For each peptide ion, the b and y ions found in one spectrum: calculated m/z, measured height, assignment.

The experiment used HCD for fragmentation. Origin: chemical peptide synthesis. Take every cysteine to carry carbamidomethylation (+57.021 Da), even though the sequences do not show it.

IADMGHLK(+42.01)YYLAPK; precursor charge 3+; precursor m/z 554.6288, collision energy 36
```
peak(147.113, 19) y1
peak(185.128, 13) b2
peak(244.166, 100) y2
peak(300.155, 3) b3
peak(315.203, 22) y3
peak(428.287, 4) y4
peak(587.835, 10) y9(2+)
peak(591.350, 4) y5
peak(616.345, 7) y10(2+)
peak(625.276, 12) b6
peak(681.866, 8) y11(2+)
peak(739.379, 8) y12(2+)
peak(754.413, 8) y6
peak(774.898, 12) y13(2+)
peak(908.466, 2) b8
peak(924.519, 11) y7
peak(1037.603, 12) y8
peak(1071.529, 2) b9
peak(1231.683, 2) y10
peak(1234.593, 13) b10
```

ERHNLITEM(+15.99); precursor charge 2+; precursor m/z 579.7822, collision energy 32
```
peak(166.053, 100) y1
peak(269.130, 13) b4(2+)
peak(286.151, 9) b2
peak(295.096, 18) y2
peak(325.672, 34) b5(2+)
peak(382.214, 10) b6(2+)
peak(396.144, 29) y3
peak(423.210, 6) b3
peak(432.738, 10) b7(2+)
peak(497.259, 10) b8(2+)
peak(509.228, 5) y4
peak(537.253, 18) b4
peak(650.337, 58) b5
peak(763.421, 81) b6
peak(864.469, 24) b7
peak(873.413, 2) y7
peak(993.511, 33) b8
```

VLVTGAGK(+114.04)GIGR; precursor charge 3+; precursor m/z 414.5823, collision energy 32
```
peak(175.119, 14) y1
peak(213.160, 67) b2
peak(232.140, 34) y2
peak(312.228, 3) b3
peak(322.696, 11) y5(2+)
peak(345.224, 11) y3
peak(351.206, 16) y6(2+)
peak(386.725, 24) y7(2+)
peak(402.246, 93) y4
peak(415.236, 28) y8(2+)
peak(465.759, 39) y9(2+)
peak(515.294, 8) y10(2+)
peak(644.384, 20) y5
peak(701.405, 65) y6
peak(772.442, 33) y7
peak(829.464, 100) y8
peak(930.512, 69) y9
peak(1029.580, 2) y10
```